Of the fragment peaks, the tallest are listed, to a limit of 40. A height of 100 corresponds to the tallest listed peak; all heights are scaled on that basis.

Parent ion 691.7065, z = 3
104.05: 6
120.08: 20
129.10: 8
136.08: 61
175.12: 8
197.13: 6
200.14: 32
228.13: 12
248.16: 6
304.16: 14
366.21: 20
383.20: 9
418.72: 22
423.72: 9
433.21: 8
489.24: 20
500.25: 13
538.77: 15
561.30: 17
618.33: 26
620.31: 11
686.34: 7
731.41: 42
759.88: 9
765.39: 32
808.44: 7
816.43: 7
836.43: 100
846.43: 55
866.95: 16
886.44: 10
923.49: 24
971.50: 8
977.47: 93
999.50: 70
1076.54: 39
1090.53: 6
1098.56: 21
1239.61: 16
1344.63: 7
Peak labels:
y1-H2O	129.10
imm Y	136.08
a2	200.14
b2	228.13
y2	248.16
y13 2+	759.88
y14 2+	816.43
y15 2+	866.95
y16 2+	923.49
y9	1090.53
Sequence: NILTIIDTVHNKYNADTK
ID confidence: 90%
Also possible: n/a
Molecular formula: C91H149N25O30; Monoisotopic mass: 2072.0902 Da; Mass error: +3.6 ppm; Matched intensity: 20%; Cleavages seen: 6 of 17; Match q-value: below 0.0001; Protein: Uncharacterized protein (MMP0262, Q6M0K8); Protein positions: 63-80; Observed mass: 2072.098 Da

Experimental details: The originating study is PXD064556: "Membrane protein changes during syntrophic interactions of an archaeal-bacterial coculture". Species in the dataset: Nitratidesulfovibrio vulgaris str. Hildenborough and Methanococcus maripaludis S2. Recorded for this sample: treatment: monoculture; material: whole cells; medium: CCMA medium, anaerobic, 37 °C; time: stationary phase. Enzymatic digestion was performed using trypsin. Instrument: Orbitrap Exploris 480 (fragmentation by HCD).